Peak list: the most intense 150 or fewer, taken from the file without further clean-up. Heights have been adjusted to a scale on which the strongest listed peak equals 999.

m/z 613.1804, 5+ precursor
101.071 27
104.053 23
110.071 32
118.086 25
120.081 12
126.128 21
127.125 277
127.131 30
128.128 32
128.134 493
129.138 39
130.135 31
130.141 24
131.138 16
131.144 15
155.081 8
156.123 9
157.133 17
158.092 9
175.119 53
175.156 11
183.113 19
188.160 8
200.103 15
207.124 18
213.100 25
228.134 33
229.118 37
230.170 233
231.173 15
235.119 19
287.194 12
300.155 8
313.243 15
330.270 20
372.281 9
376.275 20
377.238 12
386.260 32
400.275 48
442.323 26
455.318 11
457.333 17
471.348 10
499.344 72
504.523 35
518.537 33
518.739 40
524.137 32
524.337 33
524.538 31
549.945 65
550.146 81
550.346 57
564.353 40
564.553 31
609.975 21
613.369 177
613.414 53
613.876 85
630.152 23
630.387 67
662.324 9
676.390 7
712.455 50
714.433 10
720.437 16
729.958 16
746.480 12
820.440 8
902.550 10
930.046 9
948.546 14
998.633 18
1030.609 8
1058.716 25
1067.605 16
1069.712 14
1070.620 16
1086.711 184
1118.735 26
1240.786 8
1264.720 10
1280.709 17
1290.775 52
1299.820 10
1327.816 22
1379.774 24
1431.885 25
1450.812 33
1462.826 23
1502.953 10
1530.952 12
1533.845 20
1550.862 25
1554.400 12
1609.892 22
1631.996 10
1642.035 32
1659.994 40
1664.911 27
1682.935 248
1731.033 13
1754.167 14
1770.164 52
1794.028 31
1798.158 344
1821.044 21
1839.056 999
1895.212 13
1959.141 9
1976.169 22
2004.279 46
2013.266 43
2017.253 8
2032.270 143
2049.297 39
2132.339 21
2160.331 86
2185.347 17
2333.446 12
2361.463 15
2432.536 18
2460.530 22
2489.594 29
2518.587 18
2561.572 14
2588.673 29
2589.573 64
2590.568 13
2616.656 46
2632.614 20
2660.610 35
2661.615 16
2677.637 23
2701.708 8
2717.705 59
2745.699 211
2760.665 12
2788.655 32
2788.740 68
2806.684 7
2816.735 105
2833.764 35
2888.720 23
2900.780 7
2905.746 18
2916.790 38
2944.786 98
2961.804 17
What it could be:
#1 [TMT6plex]-GLVMVK[TMT6plex]PGSIK[TMT6plex]PHQK[TMT6plex]VEAQV, 99%
Elemental formula: C128[13C]16H245N31[15N]4O34S
Monoisotopic mass: 3060.8657 Da
Precursor error: -0.0 ppm
Cleavages seen: 16 of 19
From protein: Elongation factor Tu, mitochondrial (TUFM, P49411)
Protein positions: 340-359
Observed mass: 3060.866 Da
Ions assigned: 128.134 reporter, 1798.158 b11+, 127.125 reporter, 230.170 intact tag, 2745.699 b17+, 1086.711 b6+, 2032.270 b13+, 2816.735 b18+, 2944.786 b19+, 2160.331 b14+, 499.344 b3+, 2788.740 a18+, 630.387 b4+, 2717.705 a17+, 1770.164 a11+, 712.455 int PGSIK[TMT6plex], 400.275 b2+, 2004.279 a13+, 2616.656 b16+, 129.138 reporter, 2916.790 a19+, 229.118 y2-NH3+, 228.134 y2-H2O+, 128.128 reporter, 110.071 immonium H, 130.135 reporter, 127.131 reporter, 2588.673 a16+, 101.071 immonium Q, 1058.716 a6+, 118.086 y1+, 130.141 reporter, 104.053 immonium M, 1327.816 b9+, 1976.169 y14+, 2132.339 a14+, 126.128 reporter, 720.437 int K[TMT6plex]PHQ, 131.138 reporter, 131.144 reporter, 231.173 intact tag M+1, 948.546 int PHQK[TMT6plex]VE, 1895.212 b12+, 287.194 b1+, 2333.446 y15+, 1264.720 y9+, 902.550 y6+, 471.348 a3+, 1299.820 b16-H2O++, 714.433 int QK[TMT6plex]VE, 1959.141 y14-NH3+, 372.281 a2+, 1030.609 y7+, 300.155 y3-NH3+, 1240.786 b8+

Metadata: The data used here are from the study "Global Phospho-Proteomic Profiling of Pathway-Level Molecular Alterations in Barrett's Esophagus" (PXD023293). Biological source: Homo sapiens. Sample conditions: material: esophageal biopsy; multiplexed: Barrett's esophagus, paired adjacent normal and non-Barrett's control biopsies. Digestion: trypsin. MS used: Q Exactive HF-X. The software merged each recognised isotope cluster into one peak at charge 1.